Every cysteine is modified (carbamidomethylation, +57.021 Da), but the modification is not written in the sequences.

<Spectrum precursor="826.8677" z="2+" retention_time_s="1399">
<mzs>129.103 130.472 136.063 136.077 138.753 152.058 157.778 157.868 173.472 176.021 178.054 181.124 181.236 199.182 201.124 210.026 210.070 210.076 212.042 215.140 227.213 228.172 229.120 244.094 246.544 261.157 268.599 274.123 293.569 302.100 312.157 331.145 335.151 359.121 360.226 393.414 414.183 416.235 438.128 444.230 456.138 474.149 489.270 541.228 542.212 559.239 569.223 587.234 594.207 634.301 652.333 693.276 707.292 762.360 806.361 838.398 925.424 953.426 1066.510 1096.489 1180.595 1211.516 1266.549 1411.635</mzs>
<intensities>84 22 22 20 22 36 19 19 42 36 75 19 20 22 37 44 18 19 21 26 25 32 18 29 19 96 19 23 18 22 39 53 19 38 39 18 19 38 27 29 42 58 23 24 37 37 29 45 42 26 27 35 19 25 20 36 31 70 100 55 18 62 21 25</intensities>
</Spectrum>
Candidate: GGEDDIIDADYEVKN (prob. 99%)
PTMs: none; Formula: C69H105N17O30; Matched intensity: 33%; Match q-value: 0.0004; Precursor neutral mass: 1651.721 Da; Residues the ladder does not order: G1-E3, A9-D10, K14-N15
Peak labels: 1066.510 [y9], 261.157 [y2], 953.426 [y8], 474.149 [b5], 587.234 [b6], 456.138 [b5-H2O], 360.226 [y3], 359.121 [b4], 559.239 [a6], 838.398 [y7], 569.223 [b6-H2O], 244.094 [b3], 652.333 [y5], 489.270 [y4], 302.100 [GED internal], 136.077 [imm Y]

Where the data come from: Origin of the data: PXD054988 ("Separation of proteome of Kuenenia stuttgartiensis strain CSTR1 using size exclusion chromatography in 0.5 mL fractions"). The sample was taken from Candidatus Kuenenia stuttgartensis. Sample details: run type: fraction series; strain: CSTR1; material: cell extract; extract: size exclusion fraction F4 (0.5 mL); fraction: F4. Proteolysis was carried out with trypsin. Spectra were recorded on Orbitrap Fusion using HCD fragmentation.